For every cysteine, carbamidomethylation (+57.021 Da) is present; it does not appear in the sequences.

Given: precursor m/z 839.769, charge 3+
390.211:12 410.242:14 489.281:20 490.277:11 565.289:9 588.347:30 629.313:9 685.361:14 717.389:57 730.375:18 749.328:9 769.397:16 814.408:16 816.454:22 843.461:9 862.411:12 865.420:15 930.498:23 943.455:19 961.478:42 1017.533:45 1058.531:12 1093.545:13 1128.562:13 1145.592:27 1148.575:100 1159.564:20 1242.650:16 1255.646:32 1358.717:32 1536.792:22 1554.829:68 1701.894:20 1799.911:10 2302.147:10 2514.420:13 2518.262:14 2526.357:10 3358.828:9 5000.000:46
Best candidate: KDSSQALLDGGSPLPSVEVEFWR
Confidence: 60%
Ion assignments:
  1148.575 y9+
  1358.717 y11+
  1159.564 b12+
  730.375 b7+
  865.420 y6+
  685.361 b14++
  1128.562 y21-H2O++
  843.461 b8+

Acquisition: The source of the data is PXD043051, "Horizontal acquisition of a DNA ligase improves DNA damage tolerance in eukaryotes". The material is from Adineta vaga. Conditions of this sample: material: whole animal soluble protein extract. Digested with trypsin. Mass spectrometer used: timsTOF Pro.